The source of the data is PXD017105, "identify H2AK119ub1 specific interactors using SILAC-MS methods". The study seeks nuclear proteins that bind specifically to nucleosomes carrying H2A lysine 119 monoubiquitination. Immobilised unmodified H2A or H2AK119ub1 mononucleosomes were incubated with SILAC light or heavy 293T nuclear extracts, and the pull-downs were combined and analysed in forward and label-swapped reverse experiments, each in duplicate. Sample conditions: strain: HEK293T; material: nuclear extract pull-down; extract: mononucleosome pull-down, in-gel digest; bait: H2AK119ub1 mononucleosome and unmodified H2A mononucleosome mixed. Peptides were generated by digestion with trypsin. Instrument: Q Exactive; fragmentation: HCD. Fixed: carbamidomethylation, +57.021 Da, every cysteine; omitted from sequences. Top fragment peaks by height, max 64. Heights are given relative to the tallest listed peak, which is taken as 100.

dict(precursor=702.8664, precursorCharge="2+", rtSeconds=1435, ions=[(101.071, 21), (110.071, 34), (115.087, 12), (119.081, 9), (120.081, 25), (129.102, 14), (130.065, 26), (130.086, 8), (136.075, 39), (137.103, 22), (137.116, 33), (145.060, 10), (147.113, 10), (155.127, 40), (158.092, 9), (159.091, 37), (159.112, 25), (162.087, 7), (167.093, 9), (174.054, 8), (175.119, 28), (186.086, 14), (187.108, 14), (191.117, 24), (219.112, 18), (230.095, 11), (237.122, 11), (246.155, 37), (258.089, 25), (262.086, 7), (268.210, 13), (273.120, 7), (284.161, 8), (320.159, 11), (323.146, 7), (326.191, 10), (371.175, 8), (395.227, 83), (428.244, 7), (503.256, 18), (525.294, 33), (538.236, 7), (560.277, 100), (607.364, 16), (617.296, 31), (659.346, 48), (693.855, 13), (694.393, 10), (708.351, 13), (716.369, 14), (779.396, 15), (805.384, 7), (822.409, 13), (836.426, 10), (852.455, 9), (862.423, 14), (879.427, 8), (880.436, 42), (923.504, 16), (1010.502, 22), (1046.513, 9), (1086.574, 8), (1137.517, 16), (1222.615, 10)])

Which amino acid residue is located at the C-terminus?
Lysine, i.e. K.

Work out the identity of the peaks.
137.116 -> y1-H2O | 155.127 -> y1 | 268.210 -> y2 | 371.175 -> PCI internal | 395.227 -> b3 | 428.244 -> y3 | 525.294 -> y4 | 617.296 -> b11-NH3^2 | 693.855 -> precursor-H2O^2 | 708.351 -> b6 | 779.396 -> b7 | 862.423 -> b8-H2O | 880.436 -> b8 | 1010.502 -> y9 | 1137.517 -> b10

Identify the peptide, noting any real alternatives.
R[+10.0083]LDPSEATPCIK[+8.0142]
Confidence: firm